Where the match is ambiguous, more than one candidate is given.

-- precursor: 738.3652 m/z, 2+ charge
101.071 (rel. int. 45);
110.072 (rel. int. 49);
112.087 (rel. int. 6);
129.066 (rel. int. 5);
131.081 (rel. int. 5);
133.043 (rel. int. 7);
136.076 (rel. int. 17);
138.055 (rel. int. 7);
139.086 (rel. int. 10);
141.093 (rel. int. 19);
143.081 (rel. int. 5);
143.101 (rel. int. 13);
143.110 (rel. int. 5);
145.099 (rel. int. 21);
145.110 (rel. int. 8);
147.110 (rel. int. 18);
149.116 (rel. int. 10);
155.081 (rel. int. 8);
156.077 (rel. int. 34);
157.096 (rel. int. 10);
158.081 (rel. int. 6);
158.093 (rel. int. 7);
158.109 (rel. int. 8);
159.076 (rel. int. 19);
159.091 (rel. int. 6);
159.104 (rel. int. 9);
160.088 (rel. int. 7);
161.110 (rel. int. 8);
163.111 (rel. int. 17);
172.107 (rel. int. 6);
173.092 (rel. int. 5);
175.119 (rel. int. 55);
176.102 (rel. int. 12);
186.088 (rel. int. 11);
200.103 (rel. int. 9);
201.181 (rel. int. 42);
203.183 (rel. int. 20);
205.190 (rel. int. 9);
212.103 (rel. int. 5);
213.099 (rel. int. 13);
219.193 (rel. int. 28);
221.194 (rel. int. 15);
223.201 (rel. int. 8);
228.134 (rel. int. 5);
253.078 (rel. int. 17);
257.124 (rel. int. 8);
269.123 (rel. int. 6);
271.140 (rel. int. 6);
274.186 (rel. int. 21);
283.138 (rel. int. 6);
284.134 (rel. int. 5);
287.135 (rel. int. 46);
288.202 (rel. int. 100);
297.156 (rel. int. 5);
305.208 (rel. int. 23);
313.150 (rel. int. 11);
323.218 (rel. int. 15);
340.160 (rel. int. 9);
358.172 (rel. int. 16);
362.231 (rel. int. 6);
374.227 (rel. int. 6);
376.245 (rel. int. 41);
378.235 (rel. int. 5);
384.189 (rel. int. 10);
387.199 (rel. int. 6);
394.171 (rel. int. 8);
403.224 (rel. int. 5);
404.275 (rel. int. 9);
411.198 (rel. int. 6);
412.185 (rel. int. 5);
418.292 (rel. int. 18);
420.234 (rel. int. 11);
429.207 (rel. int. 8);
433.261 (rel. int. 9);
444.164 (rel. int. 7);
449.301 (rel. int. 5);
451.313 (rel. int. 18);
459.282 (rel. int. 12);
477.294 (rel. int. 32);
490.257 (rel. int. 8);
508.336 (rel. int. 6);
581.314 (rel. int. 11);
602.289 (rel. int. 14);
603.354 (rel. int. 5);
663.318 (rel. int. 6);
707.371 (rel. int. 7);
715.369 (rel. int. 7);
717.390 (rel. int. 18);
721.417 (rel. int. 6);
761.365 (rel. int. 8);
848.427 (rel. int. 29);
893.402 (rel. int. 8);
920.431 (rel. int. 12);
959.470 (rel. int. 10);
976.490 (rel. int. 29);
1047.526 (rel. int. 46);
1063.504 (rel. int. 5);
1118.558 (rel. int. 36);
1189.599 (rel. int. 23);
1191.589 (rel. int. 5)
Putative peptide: TGQAAAQMNLSDIR - confident
Molecular formula: C59H102N20O22S
Theoretical neutral mass: 1474.7198 Da
Precursor mass error: -2.7 ppm
Matched intensity: 38%
Bond coverage: 11 of 13
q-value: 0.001
Taxon: Penaeus vannamei
Residues whose order the peaks leave open: T1-G2, N9-L10
Peak labels: 101.07: imm Q; 112.09: imm R-NH3; 131.08: a2; 158.09: y1-NH3; 159.08: b2; 175.12: y1; 257.12: GQA internal; 269.12: b3-H2O; 271.14: QAA internal; 287.14: b3; 288.20: y2; 340.16: b4-H2O; 358.17: b4; 403.22: y3; 411.20: b5-H2O; 412.19: b5-NH3; 429.21: b5; 490.26: y4; 717.39: y6; 848.43: y7; 959.47: y8-NH3; 976.49: y8; 1047.53: y9; 1118.56: y10; 1189.60: y11

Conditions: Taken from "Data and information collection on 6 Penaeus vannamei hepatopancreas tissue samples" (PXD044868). Sample organism: Penaeus vannamei. Conditions of this sample: material: hepatopancreas; treatment: white spot syndrome virus infection; time: 12 h post infection. For digestion, trypsin was used. Note that the instrument was Q Exactive HF.